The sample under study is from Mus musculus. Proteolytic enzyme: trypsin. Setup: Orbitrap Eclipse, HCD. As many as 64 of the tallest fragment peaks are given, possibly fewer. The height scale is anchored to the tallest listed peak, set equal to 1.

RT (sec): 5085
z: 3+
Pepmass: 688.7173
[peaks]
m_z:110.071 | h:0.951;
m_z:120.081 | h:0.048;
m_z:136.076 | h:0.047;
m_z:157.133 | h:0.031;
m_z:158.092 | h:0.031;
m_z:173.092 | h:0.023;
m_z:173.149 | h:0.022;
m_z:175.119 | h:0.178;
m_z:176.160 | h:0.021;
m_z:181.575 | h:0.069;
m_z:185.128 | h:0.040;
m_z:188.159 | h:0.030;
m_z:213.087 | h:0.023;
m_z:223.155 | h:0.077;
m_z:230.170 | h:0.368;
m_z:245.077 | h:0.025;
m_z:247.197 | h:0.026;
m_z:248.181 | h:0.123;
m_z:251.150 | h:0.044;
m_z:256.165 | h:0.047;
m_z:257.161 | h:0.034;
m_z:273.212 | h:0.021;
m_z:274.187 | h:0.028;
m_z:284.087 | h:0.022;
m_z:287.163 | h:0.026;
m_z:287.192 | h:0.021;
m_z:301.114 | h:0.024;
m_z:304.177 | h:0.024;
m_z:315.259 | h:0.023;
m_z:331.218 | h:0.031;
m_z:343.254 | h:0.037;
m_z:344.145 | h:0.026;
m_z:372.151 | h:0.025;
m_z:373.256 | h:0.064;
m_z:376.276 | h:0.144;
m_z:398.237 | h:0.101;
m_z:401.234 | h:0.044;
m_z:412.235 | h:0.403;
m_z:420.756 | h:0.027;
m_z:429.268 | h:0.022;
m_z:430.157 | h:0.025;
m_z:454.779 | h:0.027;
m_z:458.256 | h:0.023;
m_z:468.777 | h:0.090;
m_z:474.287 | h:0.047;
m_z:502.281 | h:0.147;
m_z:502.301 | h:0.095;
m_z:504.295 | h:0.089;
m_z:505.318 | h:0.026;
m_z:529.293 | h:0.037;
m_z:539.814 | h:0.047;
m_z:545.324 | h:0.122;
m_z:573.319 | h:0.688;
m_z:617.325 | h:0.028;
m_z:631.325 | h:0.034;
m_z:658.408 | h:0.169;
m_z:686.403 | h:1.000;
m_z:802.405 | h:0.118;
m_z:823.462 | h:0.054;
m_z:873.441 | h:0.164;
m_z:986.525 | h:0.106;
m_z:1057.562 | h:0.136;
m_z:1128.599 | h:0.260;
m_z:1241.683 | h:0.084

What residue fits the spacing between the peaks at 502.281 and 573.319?
It works out to 71.038, which fits alanine (A) (residue mass 71.037).

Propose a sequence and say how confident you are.
(tmt)-GNTALHIAALAGQDEVVR, 0.99

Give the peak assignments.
{"110.071": "imm(H)", "157.133": "internal-AL-CO", "158.092": "y(1)-NH3", "173.092": "internal-TA", "175.119": "y(1)", "185.128": "internal-AL", "223.155": "internal-LH-CO", "230.170": "whole tag", "245.077": "internal-DE", "251.150": "internal-LH", "256.165": "internal-IAA", "257.161": "y(2)-NH3", "274.187": "y(2)", "287.192": "b(1)", "301.114": "internal-GQD", "344.145": "internal-DEV", "372.151": "internal-AGQD", "373.256": "y(3)", "401.234": "b(2)", "412.235": "b(6)++", "430.157": "internal-GQDE", "468.777": "b(7)++", "474.287": "a(3)", "502.281": "b(3)", "502.301": "y(4)", "504.295": "b(8)++", "539.814": "b(9)++", "545.324": "a(4)", "573.319": "b(4)", "617.325": "y(5)", "658.408": "a(5)", "686.403": "b(5)", "802.405": "y(7)", "823.462": "b(6)", "873.441": "y(8)", "986.525": "y(9)", "1057.562": "y(10)", "1128.599": "y(11)", "1241.683": "y(12)"}